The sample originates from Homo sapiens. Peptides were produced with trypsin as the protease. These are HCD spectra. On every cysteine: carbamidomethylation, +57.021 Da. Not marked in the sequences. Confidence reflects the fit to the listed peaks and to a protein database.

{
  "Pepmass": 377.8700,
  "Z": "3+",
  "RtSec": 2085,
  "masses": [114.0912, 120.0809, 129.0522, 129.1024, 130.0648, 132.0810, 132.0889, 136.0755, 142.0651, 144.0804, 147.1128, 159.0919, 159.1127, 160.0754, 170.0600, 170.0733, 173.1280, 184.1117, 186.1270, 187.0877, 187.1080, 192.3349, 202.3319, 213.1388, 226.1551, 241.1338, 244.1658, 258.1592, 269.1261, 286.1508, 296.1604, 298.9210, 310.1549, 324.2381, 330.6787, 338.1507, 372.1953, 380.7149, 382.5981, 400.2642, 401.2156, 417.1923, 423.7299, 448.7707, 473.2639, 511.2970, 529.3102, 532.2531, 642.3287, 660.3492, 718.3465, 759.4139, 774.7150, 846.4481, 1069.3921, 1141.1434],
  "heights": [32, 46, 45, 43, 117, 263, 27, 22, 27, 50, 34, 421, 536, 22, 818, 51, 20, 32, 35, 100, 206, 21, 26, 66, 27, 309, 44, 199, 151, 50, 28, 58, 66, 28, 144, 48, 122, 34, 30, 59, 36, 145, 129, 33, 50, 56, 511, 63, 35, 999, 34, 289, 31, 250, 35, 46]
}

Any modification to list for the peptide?
None.

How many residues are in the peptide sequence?
9 residues.

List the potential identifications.
WVSVMERPK
Certainty: 99%

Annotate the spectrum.
m/z 129.1024: y(1)-H2O
m/z 147.1128: y(1)
m/z 159.0919: imm W
m/z 159.1127: internal VS-CO
m/z 187.1080: internal VS
m/z 226.1551: y(2)-H2O
m/z 244.1658: y(2)
m/z 258.1592: a(2)
m/z 286.1508: b(2)
m/z 330.6787: y(5)++
m/z 372.1953: prec-NH3+++
m/z 400.2642: y(3)
m/z 417.1923: internal MER
m/z 423.7299: y(7)++
m/z 473.2639: y(8)++
m/z 511.2970: y(4)-H2O
m/z 529.3102: y(4)
m/z 660.3492: y(5)
m/z 759.4139: y(6)
m/z 846.4481: y(7)